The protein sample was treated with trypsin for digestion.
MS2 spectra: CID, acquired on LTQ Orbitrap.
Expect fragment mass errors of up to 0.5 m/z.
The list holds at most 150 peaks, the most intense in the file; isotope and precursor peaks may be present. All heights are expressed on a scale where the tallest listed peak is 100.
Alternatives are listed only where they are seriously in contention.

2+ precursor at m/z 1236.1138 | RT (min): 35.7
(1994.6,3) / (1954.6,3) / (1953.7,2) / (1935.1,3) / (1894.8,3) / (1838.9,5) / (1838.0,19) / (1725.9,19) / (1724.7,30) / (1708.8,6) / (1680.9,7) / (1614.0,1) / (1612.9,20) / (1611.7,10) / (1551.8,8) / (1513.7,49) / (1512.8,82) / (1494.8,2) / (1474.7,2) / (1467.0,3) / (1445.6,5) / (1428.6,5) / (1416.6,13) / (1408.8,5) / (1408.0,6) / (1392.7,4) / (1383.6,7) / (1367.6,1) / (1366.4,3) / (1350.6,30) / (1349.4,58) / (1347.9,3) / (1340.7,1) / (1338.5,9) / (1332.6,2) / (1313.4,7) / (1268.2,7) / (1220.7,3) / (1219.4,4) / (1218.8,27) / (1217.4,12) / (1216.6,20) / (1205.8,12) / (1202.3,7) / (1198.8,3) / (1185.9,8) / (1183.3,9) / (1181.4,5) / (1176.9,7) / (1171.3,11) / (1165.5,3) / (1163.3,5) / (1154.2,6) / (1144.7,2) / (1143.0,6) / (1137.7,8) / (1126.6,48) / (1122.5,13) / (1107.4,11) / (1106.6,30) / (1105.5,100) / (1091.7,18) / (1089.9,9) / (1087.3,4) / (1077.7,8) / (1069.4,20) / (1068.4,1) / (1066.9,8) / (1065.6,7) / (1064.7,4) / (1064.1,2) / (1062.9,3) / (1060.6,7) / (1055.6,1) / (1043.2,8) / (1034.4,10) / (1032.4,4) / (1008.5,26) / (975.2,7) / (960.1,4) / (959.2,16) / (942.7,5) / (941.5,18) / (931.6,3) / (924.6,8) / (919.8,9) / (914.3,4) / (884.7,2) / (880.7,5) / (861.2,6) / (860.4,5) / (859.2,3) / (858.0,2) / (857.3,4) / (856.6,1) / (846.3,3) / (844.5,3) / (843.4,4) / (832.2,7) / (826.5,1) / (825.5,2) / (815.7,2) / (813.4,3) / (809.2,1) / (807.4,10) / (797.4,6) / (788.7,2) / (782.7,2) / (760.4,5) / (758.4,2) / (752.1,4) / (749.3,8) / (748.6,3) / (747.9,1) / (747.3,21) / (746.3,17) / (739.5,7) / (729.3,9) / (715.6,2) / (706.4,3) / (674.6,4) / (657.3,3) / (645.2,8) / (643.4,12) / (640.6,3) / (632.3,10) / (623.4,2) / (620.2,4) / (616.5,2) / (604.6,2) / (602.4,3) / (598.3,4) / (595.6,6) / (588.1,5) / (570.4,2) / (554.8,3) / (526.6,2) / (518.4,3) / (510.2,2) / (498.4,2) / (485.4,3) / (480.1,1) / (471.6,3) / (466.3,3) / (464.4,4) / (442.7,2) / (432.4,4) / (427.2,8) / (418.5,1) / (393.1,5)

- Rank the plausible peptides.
  GYNPSDLLVYDEPYVSVQEKR, probability 99%

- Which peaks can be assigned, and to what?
  b7-H2O or y6-NH3 = 729.3, y6 = 746.3, b7 = 747.3, b8-NH3 = 843.4, b8-NH3 isotope = 844.5, b8 = 860.4, y15++ = 919.8, b9-H2O = 941.5, b9 = 959.2, b9 isotope = 960.1, y8 = 1008.5, y18++ = 1069.4, y9 = 1105.5, y9 isotope = 1106.6, b10 = 1122.5, y10-H2O = 1216.6, y10-H2O isotope = 1217.4, b11-H2O = 1219.4, a12 = 1338.5, y11 = 1349.4, b12 = 1366.4, b12 isotope = 1367.6, b13-H2O = 1445.6, y12 = 1512.8, y12 isotope = 1513.7, y13 = 1611.7, b15-NH3 = 1708.8, y14 = 1724.7, y15 = 1838.0, y15 isotope = 1838.9, b17-NH3 = 1894.8, y16-H2O = 1935.1

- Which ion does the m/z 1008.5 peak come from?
  m/z 1008.5 corresponds to y8, i.e. the last 8 residues (YVSVQEKR), charge 1+.

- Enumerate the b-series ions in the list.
  b7, b8, b9, b10 and b12.

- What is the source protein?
  Flagellum targeting protein kharon1 (Tb10.6k15.1500, Q38A80), residues 327 to 347.